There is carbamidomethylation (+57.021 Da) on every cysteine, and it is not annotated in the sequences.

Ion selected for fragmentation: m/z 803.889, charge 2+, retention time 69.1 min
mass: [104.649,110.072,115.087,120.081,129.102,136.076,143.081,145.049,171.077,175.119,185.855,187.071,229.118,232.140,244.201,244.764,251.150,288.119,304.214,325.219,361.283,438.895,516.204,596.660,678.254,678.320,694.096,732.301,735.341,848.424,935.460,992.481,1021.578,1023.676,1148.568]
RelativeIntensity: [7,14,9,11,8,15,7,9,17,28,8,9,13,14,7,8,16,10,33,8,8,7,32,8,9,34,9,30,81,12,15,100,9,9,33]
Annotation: y1+ (175.119); y2+ (232.140); y6+ (678.320); y7+ (735.341); y8+ (848.424); y9+ (935.460); y10+ (992.481); y12+ (1148.568); b2+ (229.118); int. EG (187.071); int. TEG (288.119); immonium Y (136.076)
ID: LDTEGVGSLGPGYEGR 0.99
Modified residues: none; Theoretical neutral mass: 1605.7635 Da; Species: Homo sapiens; Measured neutral mass: 1605.763 Da

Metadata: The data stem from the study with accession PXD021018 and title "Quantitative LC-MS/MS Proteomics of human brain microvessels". Sample origin: Homo sapiens. Conditions of this sample: material: brain microvessels; extract: tryptic peptides (FASP). enzyme=trypsin. Instrument and fragmentation method: Q Exactive HF, HCD.